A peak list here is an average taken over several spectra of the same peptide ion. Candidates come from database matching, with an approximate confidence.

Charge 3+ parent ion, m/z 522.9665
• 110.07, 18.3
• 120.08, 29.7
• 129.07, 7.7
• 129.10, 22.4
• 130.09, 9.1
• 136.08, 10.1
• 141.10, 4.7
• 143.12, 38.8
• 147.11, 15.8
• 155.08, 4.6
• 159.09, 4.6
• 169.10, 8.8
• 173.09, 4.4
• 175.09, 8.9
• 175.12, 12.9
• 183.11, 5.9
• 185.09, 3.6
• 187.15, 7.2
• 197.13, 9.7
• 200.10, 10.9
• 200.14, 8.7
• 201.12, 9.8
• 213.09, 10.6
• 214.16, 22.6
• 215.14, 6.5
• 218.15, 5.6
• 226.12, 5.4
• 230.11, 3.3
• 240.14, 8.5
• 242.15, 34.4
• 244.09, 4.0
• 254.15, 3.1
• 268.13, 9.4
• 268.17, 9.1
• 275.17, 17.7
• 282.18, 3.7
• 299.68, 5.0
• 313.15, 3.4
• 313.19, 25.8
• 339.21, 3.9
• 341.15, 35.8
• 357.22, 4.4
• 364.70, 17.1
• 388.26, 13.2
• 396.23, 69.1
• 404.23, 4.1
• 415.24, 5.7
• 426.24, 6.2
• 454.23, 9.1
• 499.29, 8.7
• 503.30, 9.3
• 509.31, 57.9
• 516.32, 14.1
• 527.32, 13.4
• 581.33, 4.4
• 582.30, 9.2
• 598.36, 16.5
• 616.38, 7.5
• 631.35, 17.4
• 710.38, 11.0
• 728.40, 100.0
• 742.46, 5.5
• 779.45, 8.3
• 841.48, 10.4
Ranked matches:
#1 [Carbamidomethyl]-LAATIAQLPDQIGAK, 99%
Modified residues: carbamidomethylation on the N-terminus
Formula: C69H119N19O22
Monoisotopic mass: 1565.8777 Da
Bond coverage: 12 of 14
Source protein: Ribose import binding protein RbsB (rbsB, P02925)
Position in protein: 254-268
Residues whose order the peaks leave open: L1-A2, T4-I5
Annotation:
| m/z | ion |
|---|---|
| 728.40 | y7 |
| 396.23 | b4-H2O |
| 509.31 | b5-H2O |
| 143.12 | a1 |
| 341.15 | int(PDQ) |
| 242.15 | b2 |
| 313.19 | b3 |
| 214.16 | a2 |
| 129.10 | y1-H2O |
| 275.17 | y3 |
| 631.35 | y6 |
| 364.70 | y7++ |
| 598.36 | b6 |
| 147.11 | y1 |
| 516.32 | y5 |
| 527.32 | b5 |
| 388.26 | y4 |
| 200.10 | int(AQ) |
| 213.09 | int(PD) |
| 841.48 | y8 |
| 201.12 | y2-NH3 |
| 197.13 | int(TI-H2O) |
| 582.30 | int(PDQIGA) |
| 130.09 | y1-NH3 |
| 454.23 | int(QLPD) |
| 499.29 | y5-NH3 |
| 200.14 | y2-H2O |
| 129.07 | int(GA) |
| 187.15 | int(TI-CO) |
| 215.14 | int(TI) |
| 218.15 | y2 |
| 155.08 | int(AT-H2O) |
| 173.09 | int(AT) |
| 357.22 | int(AATI) |
| 244.09 | int(DQ) |
| 339.21 | int(QLP) |
| 185.09 | int(PD-CO) |

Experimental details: The biological source of the sample is Escherichia coli. Fragmentation method: HCD.